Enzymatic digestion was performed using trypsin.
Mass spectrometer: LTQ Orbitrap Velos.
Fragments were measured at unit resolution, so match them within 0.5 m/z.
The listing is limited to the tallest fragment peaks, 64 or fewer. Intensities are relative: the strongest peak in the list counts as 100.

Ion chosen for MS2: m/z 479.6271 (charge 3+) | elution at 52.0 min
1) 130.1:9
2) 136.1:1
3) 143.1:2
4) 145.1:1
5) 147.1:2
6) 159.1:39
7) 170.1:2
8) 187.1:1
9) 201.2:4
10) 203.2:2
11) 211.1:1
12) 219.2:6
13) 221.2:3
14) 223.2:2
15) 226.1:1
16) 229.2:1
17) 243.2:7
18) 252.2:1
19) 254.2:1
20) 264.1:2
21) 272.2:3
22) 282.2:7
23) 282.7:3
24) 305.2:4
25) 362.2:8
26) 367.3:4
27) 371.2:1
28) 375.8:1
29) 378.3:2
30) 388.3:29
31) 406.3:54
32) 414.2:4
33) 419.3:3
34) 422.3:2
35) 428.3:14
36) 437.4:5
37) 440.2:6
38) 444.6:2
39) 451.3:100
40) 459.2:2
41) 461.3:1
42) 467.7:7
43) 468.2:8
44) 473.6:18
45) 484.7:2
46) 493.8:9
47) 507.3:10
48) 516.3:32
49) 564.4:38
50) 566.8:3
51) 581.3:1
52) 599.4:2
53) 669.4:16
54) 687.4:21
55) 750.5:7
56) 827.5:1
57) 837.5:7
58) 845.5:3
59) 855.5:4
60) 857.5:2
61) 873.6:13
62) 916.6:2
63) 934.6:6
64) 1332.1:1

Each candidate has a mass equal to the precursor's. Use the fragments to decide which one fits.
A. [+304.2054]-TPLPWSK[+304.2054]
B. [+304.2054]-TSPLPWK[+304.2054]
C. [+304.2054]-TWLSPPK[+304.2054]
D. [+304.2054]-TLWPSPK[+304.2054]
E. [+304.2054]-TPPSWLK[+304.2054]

The answer is E. A count of matched b and y ions gives 7 for A, 6 for B, 5 for C, 4 for D and 14 for E.

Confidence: 99%
Annotated peaks: 451.3 y1 | 406.3 b1 | 159.1 immonium W | 564.4 y2 | 516.3 y6 2+ | 687.4 b4 | 473.6 precursor-H2O 3+ | 669.4 b4-H2O | 428.3 b5-H2O 2+ | 873.6 b5 | 507.3 y6-H2O 2+ | 493.8 b6 2+ | 837.5 y4 | 750.5 y3 | 467.7 y5 2+ | 934.6 y5 | 437.4 b5 2+ | 855.5 b5-H2O | 419.3 y4 2+ | 282.7 y2 2+ | 916.6 y5-H2O | 484.7 b6-H2O 2+